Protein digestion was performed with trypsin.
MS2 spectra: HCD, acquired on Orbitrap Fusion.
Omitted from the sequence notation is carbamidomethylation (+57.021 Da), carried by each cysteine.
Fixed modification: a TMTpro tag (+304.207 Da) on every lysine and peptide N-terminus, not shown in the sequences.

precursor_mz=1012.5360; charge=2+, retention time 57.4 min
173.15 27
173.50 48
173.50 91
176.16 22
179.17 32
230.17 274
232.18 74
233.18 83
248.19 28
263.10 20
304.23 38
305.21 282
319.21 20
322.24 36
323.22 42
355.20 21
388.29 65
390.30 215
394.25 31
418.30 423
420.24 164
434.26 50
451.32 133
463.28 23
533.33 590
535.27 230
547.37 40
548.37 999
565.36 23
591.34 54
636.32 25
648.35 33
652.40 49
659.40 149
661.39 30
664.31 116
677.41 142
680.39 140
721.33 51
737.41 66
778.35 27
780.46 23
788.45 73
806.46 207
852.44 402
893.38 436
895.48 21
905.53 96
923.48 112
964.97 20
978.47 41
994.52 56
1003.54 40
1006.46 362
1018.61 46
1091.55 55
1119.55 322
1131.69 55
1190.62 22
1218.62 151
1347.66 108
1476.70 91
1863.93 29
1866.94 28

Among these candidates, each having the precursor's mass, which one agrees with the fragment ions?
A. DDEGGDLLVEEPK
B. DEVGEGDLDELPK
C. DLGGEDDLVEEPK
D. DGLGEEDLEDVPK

Answer: A

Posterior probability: 99%
Marked peaks: 548.37: y2, 893.38: b6, 1006.46: b7, 1119.55: b8, 305.21: whole tag, 535.27: b2, 806.46: y4, 420.24: b1, 1218.62: b9, 659.40: y3-H2O, 677.41: y3, 451.32: y1, 664.31: b3, 1347.66: b10, 905.53: y5, 1476.70: b11, 788.45: y4-H2O, 1091.55: a8, 1131.69: y7, 721.33: b4, 1018.61: y6, 978.47: a7, 1003.54: precursor-H2O^2, 778.35: b5, 636.32: a3, 1190.62: a9